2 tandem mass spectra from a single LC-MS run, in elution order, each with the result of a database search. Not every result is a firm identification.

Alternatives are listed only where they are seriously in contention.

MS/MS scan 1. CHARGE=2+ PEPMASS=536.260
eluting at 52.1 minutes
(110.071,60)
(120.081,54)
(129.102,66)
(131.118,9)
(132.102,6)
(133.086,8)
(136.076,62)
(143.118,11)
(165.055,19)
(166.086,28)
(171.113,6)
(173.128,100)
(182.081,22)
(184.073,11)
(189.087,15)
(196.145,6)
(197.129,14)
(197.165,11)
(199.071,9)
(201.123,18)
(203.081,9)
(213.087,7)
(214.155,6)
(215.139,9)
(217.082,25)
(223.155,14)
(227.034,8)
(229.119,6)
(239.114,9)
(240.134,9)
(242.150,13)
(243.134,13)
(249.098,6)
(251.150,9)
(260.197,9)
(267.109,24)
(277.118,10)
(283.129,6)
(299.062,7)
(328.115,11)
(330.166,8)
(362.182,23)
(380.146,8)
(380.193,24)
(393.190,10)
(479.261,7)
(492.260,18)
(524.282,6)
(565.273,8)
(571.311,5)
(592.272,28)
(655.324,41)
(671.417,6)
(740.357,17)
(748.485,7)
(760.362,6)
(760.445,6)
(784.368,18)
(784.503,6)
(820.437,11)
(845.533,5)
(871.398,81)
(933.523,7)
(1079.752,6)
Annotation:
  393.190 y_3 +SRM
  492.260 y_4 +V
  655.324 y_5 +Y
  784.368 y_6 +E
  871.398 y_7 +S
  201.123 b_2 +SL
  173.128 a_2
  330.166 internal LSE
  380.146 internal SEY
  136.076 Imm-Y
Match: SLSEYVSRM
Conf.: highly likely
Formula: C45H74N12O16S
Monoisotopic mass: 1070.5066 Da
Stretches of unproven order: S1-L2, S7-M9

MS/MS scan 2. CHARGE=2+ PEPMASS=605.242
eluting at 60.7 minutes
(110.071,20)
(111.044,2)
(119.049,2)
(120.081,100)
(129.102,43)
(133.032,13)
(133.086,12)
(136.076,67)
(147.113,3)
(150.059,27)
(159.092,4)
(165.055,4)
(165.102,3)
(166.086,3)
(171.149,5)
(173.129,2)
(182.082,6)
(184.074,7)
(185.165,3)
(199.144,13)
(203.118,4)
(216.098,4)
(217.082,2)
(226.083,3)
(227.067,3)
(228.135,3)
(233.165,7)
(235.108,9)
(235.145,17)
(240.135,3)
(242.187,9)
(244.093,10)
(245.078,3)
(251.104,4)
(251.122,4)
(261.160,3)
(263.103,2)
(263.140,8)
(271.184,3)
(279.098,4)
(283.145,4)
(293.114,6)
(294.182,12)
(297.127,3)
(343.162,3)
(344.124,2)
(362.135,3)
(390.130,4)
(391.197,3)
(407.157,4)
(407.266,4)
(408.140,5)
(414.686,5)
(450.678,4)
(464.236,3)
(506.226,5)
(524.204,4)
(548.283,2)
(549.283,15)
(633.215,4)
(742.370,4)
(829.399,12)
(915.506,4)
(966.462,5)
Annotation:
  150.059 y_1 +M
  297.127 y_2 +F
  263.140 b_2 +YV
  391.197 b_3 +Q
  506.226 b_4 +D
  235.145 a_2
  216.098 internal QD-CO
  217.082 internal ED-CO
  227.067 internal ED-H2O
  228.135 internal VQ
  235.108 internal DF-CO
  244.093 internal QD
  245.078 internal ED
  251.104 internal DY-CO
  263.103 internal DF
  279.098 internal DY
  293.114 internal YE
  343.162 internal VQD
  390.130 internal DYE-H2O
  407.157 internal QDY
  408.140 internal DYE
  120.081 Imm-F
  136.076 Imm-Y
Match: YVQDYEDFM
Conf.: more likely than not

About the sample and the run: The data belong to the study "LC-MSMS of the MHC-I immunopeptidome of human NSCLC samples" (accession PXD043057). Species: Homo sapiens. Recorded for this sample: material: lung tumor tissue; clinical group: non-small cell lung carcinoma; extract: MHC class I immunoprecipitation (W6/32), eluted peptides. Sample preparation did not include digestion with a protease. Run on orbitrap.